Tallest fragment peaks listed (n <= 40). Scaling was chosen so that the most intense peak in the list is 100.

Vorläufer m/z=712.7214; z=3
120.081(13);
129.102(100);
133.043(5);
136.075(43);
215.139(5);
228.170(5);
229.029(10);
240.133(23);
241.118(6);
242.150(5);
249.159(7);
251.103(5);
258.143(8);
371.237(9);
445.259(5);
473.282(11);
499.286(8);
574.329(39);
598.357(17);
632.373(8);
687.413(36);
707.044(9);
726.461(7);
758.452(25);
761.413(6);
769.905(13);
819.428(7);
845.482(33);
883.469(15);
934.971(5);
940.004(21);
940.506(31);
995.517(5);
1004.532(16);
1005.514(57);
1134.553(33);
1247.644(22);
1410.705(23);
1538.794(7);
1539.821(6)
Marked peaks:
* 473.282 = y4+
* 574.329 = y5+
* 687.413 = y6+
* 758.452 = y7+
* 845.482 = y8+
* 1005.514 = y9+
* 1134.553 = y10+
* 1247.644 = y11+
* 1410.705 = y12+
* 1538.794 = y13+
* 769.905 = y13++
* 819.428 = y14++
* 883.469 = y16++
* 940.004 = y17++
* 1004.532 = y18++
* 258.143 = b2+
* 499.286 = b5+
* 598.357 = b6+
* 445.259 = b8++
* 995.517 = y18-H2O++
* 240.133 = b2-H2O+
* 241.118 = b2-NH3+
* 707.044 = parent-NH3+++
* 215.139 = internal-LT
* 228.170 = internal-VK
* 242.150 = internal-IGA
* 133.043 = C(cam) immonium
* 136.075 = Y immonium
* 940.506 = y17++ iso1
Candidates, best first:
#1 KEIGAVKYLEC[+57.0215]SALTQRGL [0.99]
Modified residues: carbamidomethylation on C11 | Theoretical neutral mass: 2135.1409 Da | Error: +0.7 ppm | Matched intensity: 75% | From protein: Ras-related C3 botulinum toxin substrate 1 (RAC1, P63000) | Species: Homo sapiens | Precursor neutral mass: 2135.142 Da | Residues whose order the peaks leave open: G4-A5, Q16-L19

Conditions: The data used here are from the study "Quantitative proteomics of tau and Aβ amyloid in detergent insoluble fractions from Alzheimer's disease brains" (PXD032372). Organism: Homo sapiens. Experimental condition: material: frontal cortex; clinical group: Alzheimer's disease. Protease: Lys-N. How were the spectra acquired? On Orbitrap Eclipse, using HCD.